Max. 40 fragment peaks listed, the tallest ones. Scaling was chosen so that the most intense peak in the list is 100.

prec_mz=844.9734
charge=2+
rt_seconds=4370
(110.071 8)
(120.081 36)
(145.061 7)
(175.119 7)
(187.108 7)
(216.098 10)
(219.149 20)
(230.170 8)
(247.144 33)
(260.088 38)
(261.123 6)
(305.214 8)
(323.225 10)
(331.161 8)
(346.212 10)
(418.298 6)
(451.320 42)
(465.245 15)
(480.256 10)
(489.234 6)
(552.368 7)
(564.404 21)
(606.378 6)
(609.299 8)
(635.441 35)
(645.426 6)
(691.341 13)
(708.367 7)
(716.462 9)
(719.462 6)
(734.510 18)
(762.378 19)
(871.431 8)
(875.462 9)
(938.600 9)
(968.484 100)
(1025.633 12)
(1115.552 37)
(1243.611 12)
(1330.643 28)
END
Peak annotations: 451.32 = y1 +K(tmtpro), 564.40 = y2 +I, 635.44 = y3 +A, 734.51 = y4 +V, 938.60 = y6 +GF, 1025.63 = y7 +S, 247.14 = b2 +VF, 346.21 = b3 +V, 219.15 = a2, 120.08 = imm F, 305.21 = whole tag
Call: VFVASC(cam)SGFVAIK(tmtpro), 99%
Monoisotopic mass: 1687.9292 Da
Source protein: SH3 domain binding glutamate-rich protein like 2 (Sh3bgrl2, A0ABK0LV52)
Residues: 5-17
Measured neutral mass: 1687.932 Da

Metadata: The sample under study is from Rattus norvegicus. The sample: material: hippocampus; time: young adult (8 weeks old at start); tmt mix: ethanol gavage and water gavage rats; fraction: 13. Proteins were digested with trypsin. Instrument for these spectra: Q Exactive HF.